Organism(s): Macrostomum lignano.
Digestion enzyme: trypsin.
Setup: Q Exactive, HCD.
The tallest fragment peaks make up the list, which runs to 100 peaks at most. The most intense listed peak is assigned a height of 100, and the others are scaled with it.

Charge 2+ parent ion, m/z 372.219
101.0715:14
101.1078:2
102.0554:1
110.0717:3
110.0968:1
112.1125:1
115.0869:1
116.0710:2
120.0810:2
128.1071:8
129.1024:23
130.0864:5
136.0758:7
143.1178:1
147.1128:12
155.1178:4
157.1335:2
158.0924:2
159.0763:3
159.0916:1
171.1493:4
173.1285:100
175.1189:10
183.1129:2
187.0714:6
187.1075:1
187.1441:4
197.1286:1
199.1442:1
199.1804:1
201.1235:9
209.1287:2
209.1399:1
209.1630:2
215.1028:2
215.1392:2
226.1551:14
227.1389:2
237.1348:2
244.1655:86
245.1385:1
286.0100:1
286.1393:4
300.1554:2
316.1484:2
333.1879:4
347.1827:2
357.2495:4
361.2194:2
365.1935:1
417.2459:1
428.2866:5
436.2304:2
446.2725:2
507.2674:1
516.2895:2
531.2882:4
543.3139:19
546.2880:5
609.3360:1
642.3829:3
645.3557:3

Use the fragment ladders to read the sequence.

Charge 2+ and m/z 372.219 put the neutral mass of the precursor at 742.423 Da.

y series from the C-terminal end, starting value H2O + H+ (19.018):
y1 147.1128: +128.0950 = K
y2 244.1655: +97.0527 = P
y3 357.2495: +113.0840 = L/I
y4 428.2866: +71.0371 = A
y5 543.3139: +115.0273 = D
y6 642.3829: +99.0690 = V
Whole peptide (MH+) minus the last y ion: 101.05 = T

Stepping through the b ions from the N-terminus, beginning from a proton (1.007):
b2 201.1235: +200.1162 = possibly L/I + S, or T + V
b3 316.1484: +115.0249 = D

The assignment is TVDALPK, and calculation gives its mass as 742.423 Da. Note that the steps do not separate L from I.

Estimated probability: 99%
Ions assigned:
147.1128 → y1+ +K
244.1655 → y2+ +P
357.2495 → y3+ +L
428.2866 → y4+ +A
543.3139 → y5+ +D
642.3829 → y6+ +V
201.1235 → b2+ +TV
316.1484 → b3+ +D
129.1024 → y1-H2O+
130.0864 → y1-NH3+
226.1551 → y2-H2O+
227.1389 → y2-NH3+
183.1129 → b2-H2O+
173.1285 → a2+
159.0763 → internal DA-CO
187.0714 → internal DA
187.1075 → internal VD-CO
215.1028 → internal VD
286.1393 → internal VDA
300.1554 → internal DAL
101.1078 → Imm-K